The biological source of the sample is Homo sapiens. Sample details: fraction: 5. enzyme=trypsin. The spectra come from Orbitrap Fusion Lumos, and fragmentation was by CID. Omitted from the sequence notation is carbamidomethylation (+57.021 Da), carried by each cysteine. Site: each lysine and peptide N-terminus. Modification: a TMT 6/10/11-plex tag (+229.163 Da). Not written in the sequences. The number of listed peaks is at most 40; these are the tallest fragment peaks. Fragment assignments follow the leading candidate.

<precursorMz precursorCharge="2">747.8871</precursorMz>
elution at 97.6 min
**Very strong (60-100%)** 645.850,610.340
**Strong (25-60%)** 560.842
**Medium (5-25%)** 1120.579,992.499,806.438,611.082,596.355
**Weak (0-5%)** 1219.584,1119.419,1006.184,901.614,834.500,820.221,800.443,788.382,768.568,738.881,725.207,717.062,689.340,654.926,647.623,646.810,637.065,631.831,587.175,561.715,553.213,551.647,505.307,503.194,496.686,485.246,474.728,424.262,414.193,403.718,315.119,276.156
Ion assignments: y5 689.340, y6 788.382, b2 424.262, b6 806.438, b6^2 403.718, b7 992.499, b8 1120.579, b9^2 610.340, b10^2 645.850, y4-18 485.246, precursor-18^2 738.881
Peptide candidates:
1. GHEGPVWQVAW [0.99]
Mods: only the fixed ones
Precursor error: -1.5 ppm
Intensity explained: 66%
Bond coverage: 7 of 10
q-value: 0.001
Species: Homo sapiens